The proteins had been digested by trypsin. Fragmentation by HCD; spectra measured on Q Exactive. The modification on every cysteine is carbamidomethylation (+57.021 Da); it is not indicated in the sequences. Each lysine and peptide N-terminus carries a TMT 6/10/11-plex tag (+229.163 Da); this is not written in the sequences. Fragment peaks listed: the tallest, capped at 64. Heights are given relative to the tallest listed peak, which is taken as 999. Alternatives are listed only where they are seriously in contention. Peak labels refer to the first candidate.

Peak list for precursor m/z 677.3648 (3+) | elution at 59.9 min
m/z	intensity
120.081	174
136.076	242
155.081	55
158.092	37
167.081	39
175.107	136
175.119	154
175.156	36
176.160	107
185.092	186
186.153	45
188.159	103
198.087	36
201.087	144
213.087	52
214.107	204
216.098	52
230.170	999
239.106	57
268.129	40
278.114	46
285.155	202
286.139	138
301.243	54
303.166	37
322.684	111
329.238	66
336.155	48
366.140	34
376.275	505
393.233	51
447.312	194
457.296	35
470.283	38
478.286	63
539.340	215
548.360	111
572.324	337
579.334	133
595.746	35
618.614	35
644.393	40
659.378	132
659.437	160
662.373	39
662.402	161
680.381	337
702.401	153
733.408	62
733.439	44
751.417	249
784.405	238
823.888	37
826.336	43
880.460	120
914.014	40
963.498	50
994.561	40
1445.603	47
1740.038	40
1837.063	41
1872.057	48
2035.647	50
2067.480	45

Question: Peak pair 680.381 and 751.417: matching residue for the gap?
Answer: The step is 71.036; alanine (A) has residue mass 71.037 and matches it.

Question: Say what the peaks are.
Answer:
120.081	imm. F
230.170	tag ion
376.275	y(1)
447.312	y(2)
478.286	b(2)
548.360	y(3)
579.334	b(3)
644.393	y(4)-H2O
662.373	b(4)-H2O
662.402	y(4)
680.381	b(4)
733.408	b(5)-H2O
733.439	y(5)
751.417	b(5)
880.460	b(6)
963.498	b(7)-H2O

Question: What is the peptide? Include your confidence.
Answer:
1) TFTTAETTTNANTAK | 99%

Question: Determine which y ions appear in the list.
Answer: y1, y2, y3, y4 and y5.

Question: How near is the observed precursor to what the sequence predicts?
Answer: Theory gives m/z 677.3651; the error is then -0.4 ppm.